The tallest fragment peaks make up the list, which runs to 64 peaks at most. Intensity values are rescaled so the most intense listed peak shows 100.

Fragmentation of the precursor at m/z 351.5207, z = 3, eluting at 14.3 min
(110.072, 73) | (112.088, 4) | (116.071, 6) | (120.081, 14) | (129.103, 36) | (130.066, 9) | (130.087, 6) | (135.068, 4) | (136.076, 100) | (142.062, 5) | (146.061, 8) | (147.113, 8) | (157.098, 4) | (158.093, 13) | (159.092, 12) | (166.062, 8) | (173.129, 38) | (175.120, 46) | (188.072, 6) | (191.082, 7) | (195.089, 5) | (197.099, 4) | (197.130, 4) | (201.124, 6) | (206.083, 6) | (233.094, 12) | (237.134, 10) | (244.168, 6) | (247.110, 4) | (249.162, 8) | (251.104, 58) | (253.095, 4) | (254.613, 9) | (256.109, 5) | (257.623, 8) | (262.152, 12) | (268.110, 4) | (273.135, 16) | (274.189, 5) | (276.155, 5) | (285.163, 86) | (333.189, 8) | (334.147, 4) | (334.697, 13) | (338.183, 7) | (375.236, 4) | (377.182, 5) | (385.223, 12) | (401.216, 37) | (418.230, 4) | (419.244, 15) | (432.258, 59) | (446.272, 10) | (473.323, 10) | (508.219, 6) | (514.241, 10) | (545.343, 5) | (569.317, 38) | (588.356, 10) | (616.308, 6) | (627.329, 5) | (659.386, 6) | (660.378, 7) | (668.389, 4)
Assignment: PSAHDVITGR
P(correct): 0.45
Other possibilities: something else - 0.55
Neutral mass: 1051.540 Da
Peak assignments:
(110.072, 73) Imm-H | (112.088, 4) Imm-R-NH3 | (116.071, 6) ? | (120.081, 14) ? | (129.103, 36) ? | (130.066, 9) ? | (130.087, 6) ? | (135.068, 4) ? | (136.076, 100) ? | (142.062, 5) ? | (146.061, 8) ? | (147.113, 8) ? | (157.098, 4) a2+ | (158.093, 13) y1-NH3+ | (159.092, 12) ? | (166.062, 8) ? | (173.129, 38) ? | (175.120, 46) y1+ | (188.072, 6) ? | (191.082, 7) ? | (195.089, 5) ? | (197.099, 4) b4++ | (197.130, 4) ? | (201.124, 6) ? | (206.083, 6) ? | (233.094, 12) ? | (237.134, 10) ? | (244.168, 6) ? | (247.110, 4) ? | (249.162, 8) ? | (251.104, 58) ? | (253.095, 4) ? | (254.613, 9) b5++ | (256.109, 5) ? | (257.623, 8) ? | (262.152, 12) ? | (268.110, 4) ? | (273.135, 16) ? | (274.189, 5) ? | (276.155, 5) ? | (285.163, 86) ? | (333.189, 8) y3+ | (334.147, 4) ? | (334.697, 13) ? | (338.183, 7) ? | (375.236, 4) ? | (377.182, 5) ? | (385.223, 12) ? | (401.216, 37) ? | (418.230, 4) ? | (419.244, 15) ? | (432.258, 59) ? | (446.272, 10) y4+ | (473.323, 10) ? | (508.219, 6) b5+ | (514.241, 10) ? | (545.343, 5) y5+ | (569.317, 38) ? | (588.356, 10) ? | (616.308, 6) ? | (627.329, 5) ? | (659.386, 6) ? | (660.378, 7) y6+ | (668.389, 4) ?

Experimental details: Protein digestion was performed with trypsin. The technique used to fragment the peptides was HCD.